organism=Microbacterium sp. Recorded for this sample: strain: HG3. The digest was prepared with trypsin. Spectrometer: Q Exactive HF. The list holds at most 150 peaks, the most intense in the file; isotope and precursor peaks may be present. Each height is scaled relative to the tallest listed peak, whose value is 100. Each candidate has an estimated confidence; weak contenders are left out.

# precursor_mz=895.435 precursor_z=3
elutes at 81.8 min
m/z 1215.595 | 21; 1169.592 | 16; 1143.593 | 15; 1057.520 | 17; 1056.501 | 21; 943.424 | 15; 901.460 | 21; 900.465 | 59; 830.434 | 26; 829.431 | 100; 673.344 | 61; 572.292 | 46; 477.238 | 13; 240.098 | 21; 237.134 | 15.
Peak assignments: y4 at 572.29; y5 at 673.34; y7 at 829.43; y7 isotope at 830.43; y8 at 900.47; y8 isotope at 901.46; b10 at 943.42; b11 at 1056.50; b12 at 1169.59
Interpretation: ASGHPGTSTFLIEQDGWAGVTPNWR
Estimated confidence: 90%
Lower-ranked matches: none
Explained intensity: 78%
Backbone bonds with an ion: 7 of 24
Order not fixed by the main ion series: A1-F10, E13-W17, G19-V20, P22-R25